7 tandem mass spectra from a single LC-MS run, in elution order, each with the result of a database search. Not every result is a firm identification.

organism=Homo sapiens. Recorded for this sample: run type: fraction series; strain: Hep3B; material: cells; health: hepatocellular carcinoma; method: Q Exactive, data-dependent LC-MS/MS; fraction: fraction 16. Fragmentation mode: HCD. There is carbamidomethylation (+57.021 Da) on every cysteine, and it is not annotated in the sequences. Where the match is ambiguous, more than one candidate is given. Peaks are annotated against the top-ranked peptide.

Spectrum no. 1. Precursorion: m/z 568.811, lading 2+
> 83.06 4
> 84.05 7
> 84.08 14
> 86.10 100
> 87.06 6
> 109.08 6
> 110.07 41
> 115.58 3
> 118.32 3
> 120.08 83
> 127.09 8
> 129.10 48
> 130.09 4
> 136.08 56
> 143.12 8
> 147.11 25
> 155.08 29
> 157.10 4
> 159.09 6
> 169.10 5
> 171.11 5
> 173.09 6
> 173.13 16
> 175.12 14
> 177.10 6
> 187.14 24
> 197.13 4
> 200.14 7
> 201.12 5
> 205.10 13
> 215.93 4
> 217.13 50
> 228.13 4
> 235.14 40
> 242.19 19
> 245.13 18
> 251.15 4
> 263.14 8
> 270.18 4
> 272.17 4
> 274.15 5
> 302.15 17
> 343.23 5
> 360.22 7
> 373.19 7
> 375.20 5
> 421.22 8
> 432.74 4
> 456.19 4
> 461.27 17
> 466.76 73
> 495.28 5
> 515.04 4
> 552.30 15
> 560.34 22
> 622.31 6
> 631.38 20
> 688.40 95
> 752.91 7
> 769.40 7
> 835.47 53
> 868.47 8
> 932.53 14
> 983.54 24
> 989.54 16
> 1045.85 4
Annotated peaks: 84.08 is imm(K-NH3); 87.06 is imm(N); 120.08 is imm(F); 127.09 is int(GP-CO); 129.10 is y1-H2O; 130.09 is y1-NH3; 143.12 is int(AV-CO); 147.11 is y1; 155.08 is int(GP); 171.11 is int(AV); 173.13 is int(VT-CO); 177.10 is a2; 201.12 is int(VT); 205.10 is b2; 217.13 is int(PF-CO); 228.13 is int(GAV); 245.13 is int(PF); 274.15 is a3; 302.15 is b3; 360.22 is y3; 373.19 is int(PFGA); 375.20 is int(FGAV); 461.27 is y4; 466.76 is y9++; 495.28 is y10++; 560.34 is y5; 631.38 is y6; 688.40 is y7; 835.47 is y8; 932.53 is y9; 989.54 is y10
Assignment: FGPFGAVTNVK, 99%
Elemental formula: C54H81N13O14 | Share of listed intensity explained: 60%

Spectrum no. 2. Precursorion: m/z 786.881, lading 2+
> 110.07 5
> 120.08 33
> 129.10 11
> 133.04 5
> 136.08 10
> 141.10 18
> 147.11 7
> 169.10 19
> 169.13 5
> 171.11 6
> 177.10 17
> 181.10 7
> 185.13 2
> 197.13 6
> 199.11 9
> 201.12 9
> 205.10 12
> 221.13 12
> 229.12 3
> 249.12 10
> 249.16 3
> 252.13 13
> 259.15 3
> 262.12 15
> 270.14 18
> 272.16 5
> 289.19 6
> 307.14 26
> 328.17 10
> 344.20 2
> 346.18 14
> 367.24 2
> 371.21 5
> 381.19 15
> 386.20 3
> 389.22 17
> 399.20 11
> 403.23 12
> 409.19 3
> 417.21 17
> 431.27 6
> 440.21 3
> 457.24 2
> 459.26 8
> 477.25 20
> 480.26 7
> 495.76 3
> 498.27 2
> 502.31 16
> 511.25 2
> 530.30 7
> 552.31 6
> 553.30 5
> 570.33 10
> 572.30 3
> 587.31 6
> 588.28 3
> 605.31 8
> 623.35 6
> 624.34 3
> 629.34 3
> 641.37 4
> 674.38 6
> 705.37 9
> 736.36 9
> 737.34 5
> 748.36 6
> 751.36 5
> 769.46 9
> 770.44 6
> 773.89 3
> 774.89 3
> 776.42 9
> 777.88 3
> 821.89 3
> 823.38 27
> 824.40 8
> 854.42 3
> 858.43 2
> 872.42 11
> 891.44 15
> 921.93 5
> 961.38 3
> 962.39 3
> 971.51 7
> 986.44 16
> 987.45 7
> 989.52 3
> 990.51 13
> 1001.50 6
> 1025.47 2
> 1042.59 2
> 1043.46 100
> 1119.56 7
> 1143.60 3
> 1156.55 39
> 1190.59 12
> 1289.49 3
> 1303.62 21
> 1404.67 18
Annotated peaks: 120.08 is imm(F); 129.10 is y1-H2O; 133.04 is imm(C(cam)); 136.08 is imm(Y); 141.10 is a2; 147.11 is y1; 169.10 is b2; 171.11 is int(LG); 181.10 is int(PT-H2O); 199.11 is int(PT); 221.13 is int(TF-CO); 249.12 is int(TF); 252.13 is b3-H2O; 270.14 is b3; 307.14 is y2; 328.17 is int(PTF-H2O); 346.18 is int(PTF); 389.22 is a4; 399.20 is b4-H2O; 417.21 is b4; 459.26 is int(PTFL); 477.25 is y4; 502.31 is a5; 530.30 is b5; 588.28 is y5-NH3; 605.31 is y5; 736.36 is y6; 751.36 is y13++; 777.88 is precursor-H2O++; 823.38 is y7; 986.44 is y8; 1043.46 is y9; 1156.55 is y10; 1303.62 is y11; 1404.67 is y12
Assignment: APTFLGYSMQGLCK, 99%
Elemental formula: C70H109N17O20S2 | Share of listed intensity explained: 60% | Protein match: Solute carrier family 25 member 3 (SLC25A3, Q00325)

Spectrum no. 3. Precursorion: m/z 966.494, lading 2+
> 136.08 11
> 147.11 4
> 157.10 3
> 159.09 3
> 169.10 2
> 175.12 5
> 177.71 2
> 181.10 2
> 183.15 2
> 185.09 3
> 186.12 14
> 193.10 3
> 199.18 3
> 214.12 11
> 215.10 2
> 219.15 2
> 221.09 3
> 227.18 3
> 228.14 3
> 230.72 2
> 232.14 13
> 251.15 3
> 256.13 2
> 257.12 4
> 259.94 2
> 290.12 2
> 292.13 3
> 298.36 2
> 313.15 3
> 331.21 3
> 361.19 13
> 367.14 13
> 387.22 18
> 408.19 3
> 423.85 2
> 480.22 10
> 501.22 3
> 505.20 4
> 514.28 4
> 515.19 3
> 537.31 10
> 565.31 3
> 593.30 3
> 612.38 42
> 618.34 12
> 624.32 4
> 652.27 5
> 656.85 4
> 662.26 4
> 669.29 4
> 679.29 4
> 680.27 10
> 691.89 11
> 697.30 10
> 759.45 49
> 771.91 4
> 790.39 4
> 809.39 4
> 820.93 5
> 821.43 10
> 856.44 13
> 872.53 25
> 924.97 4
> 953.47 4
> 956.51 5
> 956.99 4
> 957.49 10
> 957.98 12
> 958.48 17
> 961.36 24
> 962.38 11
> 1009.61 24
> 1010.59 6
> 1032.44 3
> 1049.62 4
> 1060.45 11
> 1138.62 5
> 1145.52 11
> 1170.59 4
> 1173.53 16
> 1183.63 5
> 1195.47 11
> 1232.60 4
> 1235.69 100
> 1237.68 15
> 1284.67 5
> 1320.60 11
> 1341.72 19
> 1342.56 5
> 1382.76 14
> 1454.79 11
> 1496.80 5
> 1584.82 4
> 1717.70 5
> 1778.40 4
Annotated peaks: 136.08 is imm(Y); 157.10 is int(VG); 169.10 is int(PA); 175.12 is y1; 193.10 is a2; 221.09 is b2; 232.14 is y2; 251.15 is int(HI); 292.13 is b3; 331.21 is y3; 612.38 is y6; 618.34 is y11++; 624.32 is int(PEHIF); 679.29 is b7-H2O; 680.27 is b7-NH3; 691.89 is y12++; 697.30 is b7; 759.45 is y7; 820.93 is y15++; 856.44 is y16++; 872.53 is y8; 957.49 is precursor-H2O++; 957.98 is precursor-NH3++; 958.48 is precursor-NH3++ isotope; 1009.61 is y9; 1060.45 is b10; 1138.62 is y10; 1173.53 is b11; 1235.69 is y11; 1320.60 is b12; 1382.76 is y12; 1496.80 is y13
Assignment: GYAGSNFPEHIFPALVGR, 99%
Elemental formula: C90H130N24O24 | Share of listed intensity explained: 56% | Protein match: Actin-related protein 2 (ACTR2, P61160)

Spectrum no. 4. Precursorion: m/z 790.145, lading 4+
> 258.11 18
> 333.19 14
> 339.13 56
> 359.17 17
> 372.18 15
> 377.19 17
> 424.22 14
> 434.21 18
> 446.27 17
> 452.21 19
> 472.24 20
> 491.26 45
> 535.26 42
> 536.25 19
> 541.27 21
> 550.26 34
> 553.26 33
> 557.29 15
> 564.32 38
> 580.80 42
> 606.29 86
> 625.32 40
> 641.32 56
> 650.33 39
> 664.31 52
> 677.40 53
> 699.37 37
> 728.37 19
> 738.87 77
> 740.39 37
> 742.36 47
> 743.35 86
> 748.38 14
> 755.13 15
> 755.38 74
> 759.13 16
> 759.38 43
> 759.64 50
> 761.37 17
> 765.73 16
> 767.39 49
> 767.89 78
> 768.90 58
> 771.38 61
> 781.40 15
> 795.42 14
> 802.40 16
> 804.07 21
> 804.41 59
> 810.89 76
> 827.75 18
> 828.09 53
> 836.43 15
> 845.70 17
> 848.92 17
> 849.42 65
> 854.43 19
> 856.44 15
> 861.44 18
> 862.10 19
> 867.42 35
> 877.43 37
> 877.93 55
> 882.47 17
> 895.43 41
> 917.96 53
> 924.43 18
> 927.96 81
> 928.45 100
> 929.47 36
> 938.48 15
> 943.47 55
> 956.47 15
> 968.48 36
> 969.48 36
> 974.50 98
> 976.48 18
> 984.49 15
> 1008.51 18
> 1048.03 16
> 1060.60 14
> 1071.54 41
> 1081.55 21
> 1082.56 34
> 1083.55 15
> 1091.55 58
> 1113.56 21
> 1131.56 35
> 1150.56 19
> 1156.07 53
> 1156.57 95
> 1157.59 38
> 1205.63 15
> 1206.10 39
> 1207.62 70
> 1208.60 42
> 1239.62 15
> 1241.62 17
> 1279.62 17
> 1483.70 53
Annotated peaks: 333.19 is y2; 372.18 is y6++; 472.24 is y8++; 491.26 is y4; 557.29 is y10++; 606.29 is y5; 742.36 is y14++; 743.35 is y6; 804.07 is y22+++; 810.89 is y15++; 827.75 is y23+++; 828.09 is y23+++ isotope; 856.44 is y7; 861.44 is y24+++; 867.42 is y16++; 917.96 is y17++; 943.47 is y8; 974.50 is y18++; 1048.03 is y19++; 1082.56 is y20-H2O++; 1091.55 is y20++; 1113.56 is y10; 1156.07 is y21++; 1156.57 is y21++ isotope; 1205.63 is y22++; 1483.70 is y14
Assignment: (+43.01)-M(+15.99)NGTLTAVESFLTIHSGPEGLSIHDGTWK, 90%
Elemental formula: C138H213N37O46S | Share of listed intensity explained: 31% | Protein match: Saccharopine dehydrogenase-like oxidoreductase (SCCPDH, Q8NBX0)

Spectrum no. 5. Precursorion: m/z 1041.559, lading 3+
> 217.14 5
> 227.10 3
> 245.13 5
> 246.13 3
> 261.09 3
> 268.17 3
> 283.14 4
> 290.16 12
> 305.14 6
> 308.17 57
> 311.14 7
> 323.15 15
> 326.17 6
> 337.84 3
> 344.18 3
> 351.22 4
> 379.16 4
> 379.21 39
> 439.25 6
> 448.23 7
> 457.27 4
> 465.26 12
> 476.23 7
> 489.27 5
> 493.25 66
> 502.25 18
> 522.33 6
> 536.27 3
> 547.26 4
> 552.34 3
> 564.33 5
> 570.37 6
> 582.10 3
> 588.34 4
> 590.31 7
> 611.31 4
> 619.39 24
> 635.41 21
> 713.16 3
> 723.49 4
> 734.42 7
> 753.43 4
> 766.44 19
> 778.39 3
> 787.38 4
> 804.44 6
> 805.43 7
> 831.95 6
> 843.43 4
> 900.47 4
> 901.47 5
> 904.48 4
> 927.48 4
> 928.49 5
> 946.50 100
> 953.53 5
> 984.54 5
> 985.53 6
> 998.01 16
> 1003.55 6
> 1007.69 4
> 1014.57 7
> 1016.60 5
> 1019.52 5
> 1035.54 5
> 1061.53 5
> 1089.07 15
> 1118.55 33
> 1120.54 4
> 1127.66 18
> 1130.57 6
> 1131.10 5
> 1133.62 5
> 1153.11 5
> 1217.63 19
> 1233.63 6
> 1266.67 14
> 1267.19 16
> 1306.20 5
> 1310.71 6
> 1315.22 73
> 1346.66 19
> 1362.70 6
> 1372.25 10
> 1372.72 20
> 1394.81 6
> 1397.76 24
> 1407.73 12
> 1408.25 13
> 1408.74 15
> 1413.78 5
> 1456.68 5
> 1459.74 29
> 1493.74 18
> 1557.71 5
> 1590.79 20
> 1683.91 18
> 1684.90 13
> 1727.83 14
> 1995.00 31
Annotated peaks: 217.14 is int(ML-CO); 245.13 is int(ML); 268.17 is int(PVA); 290.16 is b3-H2O; 308.17 is b3; 323.15 is int(HAN); 344.18 is b7++; 351.22 is a4; 379.21 is b4; 465.26 is a5; 476.23 is b5-NH3; 493.25 is b5; 522.33 is int(PPTLL); 564.33 is b11++; 590.31 is b6; 619.39 is y5; 635.41 is int(PPTLLL); 734.42 is y6; 766.44 is b15++; 787.38 is y14-NH3++; 831.95 is b16++; 928.49 is y8-H2O; 946.50 is y8; 998.01 is y18++; 1014.57 is b10; 1035.54 is precursor-NH3+++; 1061.53 is y9; 1118.55 is y10; 1127.66 is b11; 1217.63 is y11; 1266.67 is y23++; 1306.20 is y24-H2O++; 1315.22 is y24++; 1346.66 is y12; 1372.25 is y25++; 1394.81 is b14; 1407.73 is y26++; 1408.74 is b27-H2O++; 1459.74 is y13; 1590.79 is y14; 1727.83 is y15; 1995.00 is y18
Assignment: AVHANPPTLLLPVAHMLEVGDPDDLAFLR via the M+1 peak, 90%
Elemental formula: C142H225N37O40S | Share of listed intensity explained: 67% | Protein match: Mannosyl-oligosaccharide glucosidase (MOGS, Q13724)

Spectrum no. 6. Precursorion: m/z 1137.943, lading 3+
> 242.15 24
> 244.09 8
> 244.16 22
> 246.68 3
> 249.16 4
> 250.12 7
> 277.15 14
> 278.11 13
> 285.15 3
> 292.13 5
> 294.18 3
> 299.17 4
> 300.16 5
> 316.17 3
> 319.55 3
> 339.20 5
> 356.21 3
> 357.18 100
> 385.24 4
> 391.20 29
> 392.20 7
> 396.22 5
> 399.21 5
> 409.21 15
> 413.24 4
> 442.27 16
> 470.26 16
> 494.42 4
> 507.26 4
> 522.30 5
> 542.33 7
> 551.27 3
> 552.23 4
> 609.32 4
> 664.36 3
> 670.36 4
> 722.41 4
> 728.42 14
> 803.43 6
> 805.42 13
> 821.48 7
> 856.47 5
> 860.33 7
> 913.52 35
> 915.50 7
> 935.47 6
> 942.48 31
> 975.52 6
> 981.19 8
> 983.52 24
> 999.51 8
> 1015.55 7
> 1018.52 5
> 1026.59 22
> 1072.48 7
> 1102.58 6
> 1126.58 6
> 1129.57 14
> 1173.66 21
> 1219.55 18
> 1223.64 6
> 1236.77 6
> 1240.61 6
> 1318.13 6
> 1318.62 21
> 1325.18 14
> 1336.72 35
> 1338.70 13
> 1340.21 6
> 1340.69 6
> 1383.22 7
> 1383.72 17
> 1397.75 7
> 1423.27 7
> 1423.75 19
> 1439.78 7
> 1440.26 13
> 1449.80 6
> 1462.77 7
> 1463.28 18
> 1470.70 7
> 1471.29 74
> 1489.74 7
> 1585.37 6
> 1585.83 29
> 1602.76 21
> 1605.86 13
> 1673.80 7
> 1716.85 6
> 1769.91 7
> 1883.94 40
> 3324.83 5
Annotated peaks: 242.15 is b2; 244.16 is y2; 285.15 is int(LGN); 294.18 is int(PPV); 299.17 is int(GLQ); 300.16 is int(N(+0.98)AI); 357.18 is b3; 396.22 is int(GLQP); 442.27 is a4; 470.26 is b4; 542.33 is y5; 609.32 is int(PPVDLS); 664.36 is b6; 856.47 is y8; 913.52 is y9; 1026.59 is y10; 1102.58 is y20-NH3++; 1173.66 is y11; 1325.18 is y24++; 1336.72 is y12; 1423.27 is y26++; 1449.80 is y13; 1462.77 is y27-H2O++; 1463.28 is y27-NH3++; 1585.83 is y29++
Assignment: IQDLPPVDLSLVNKDEN(+0.98)AIYFLGNSLGLQPK, 40%; alternatively IQDLPPVDLSLVN(+0.98)KDENAIYFLGNSLGLQPK, 35%; alternatively IQDLPPVDLSLVNKDENAIYFLGNSLGLQPK via the M+1 peak, 15%
Protein match: Kynureninase (KYNU, Q16719)

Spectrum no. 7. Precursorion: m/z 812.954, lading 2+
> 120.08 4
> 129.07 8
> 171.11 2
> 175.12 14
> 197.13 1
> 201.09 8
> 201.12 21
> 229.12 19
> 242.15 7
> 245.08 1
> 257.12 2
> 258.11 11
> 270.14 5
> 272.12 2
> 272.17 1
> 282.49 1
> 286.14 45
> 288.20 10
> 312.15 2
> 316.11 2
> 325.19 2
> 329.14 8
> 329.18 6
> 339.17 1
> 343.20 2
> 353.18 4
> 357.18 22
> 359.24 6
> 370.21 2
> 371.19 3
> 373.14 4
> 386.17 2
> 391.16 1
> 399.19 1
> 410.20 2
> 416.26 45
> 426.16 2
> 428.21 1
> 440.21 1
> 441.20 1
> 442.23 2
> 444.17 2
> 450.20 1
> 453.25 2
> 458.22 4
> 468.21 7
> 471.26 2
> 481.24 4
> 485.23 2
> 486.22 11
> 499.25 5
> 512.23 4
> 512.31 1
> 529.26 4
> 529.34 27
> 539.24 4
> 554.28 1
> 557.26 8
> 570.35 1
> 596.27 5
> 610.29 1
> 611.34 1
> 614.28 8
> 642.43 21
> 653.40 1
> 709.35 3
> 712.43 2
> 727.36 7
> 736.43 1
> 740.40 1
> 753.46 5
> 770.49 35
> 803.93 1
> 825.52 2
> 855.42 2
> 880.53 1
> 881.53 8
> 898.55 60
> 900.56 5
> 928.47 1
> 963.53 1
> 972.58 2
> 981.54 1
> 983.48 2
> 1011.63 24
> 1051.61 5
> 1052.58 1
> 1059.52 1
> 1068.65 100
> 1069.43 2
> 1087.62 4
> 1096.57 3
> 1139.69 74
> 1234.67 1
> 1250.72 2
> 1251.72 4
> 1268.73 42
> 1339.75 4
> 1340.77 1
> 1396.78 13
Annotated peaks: 129.07 is int(GA); 171.11 is int(LG); 175.12 is y1; 201.09 is int(AE); 201.12 is a2; 229.12 is b2; 242.15 is int(LQ); 257.12 is int(QQ); 258.11 is int(GAE); 272.12 is int(AEA); 286.14 is b3; 288.20 is y2; 329.14 is int(GAEA); 329.18 is a4; 339.17 is b4-H2O; 357.18 is b4; 359.24 is y3; 370.21 is int(LQQ); 371.19 is int(LGAE); 416.26 is y4; 458.22 is a5; 468.21 is b5-H2O; 486.22 is b5; 512.31 is y5-NH3; 529.26 is a6; 529.34 is y5; 539.24 is b6-H2O; 557.26 is b6; 570.35 is y11++; 596.27 is b7-H2O; 614.28 is b7; 642.43 is y6; 709.35 is b8-H2O; 727.36 is b8; 753.46 is y7-NH3; 770.49 is y7; 855.42 is b9; 898.55 is y8; 983.48 is b10; 1011.63 is y9; 1068.65 is y10; 1096.57 is b11; 1139.69 is y11; 1250.72 is y12-H2O; 1268.73 is y12; 1396.78 is y14
Assignment: DLGAEAGLQQLLGALR, 99%
Elemental formula: C70H121N21O23 | Share of listed intensity explained: 86% | Protein match: Sepiapterin reductase (SPR, P35270)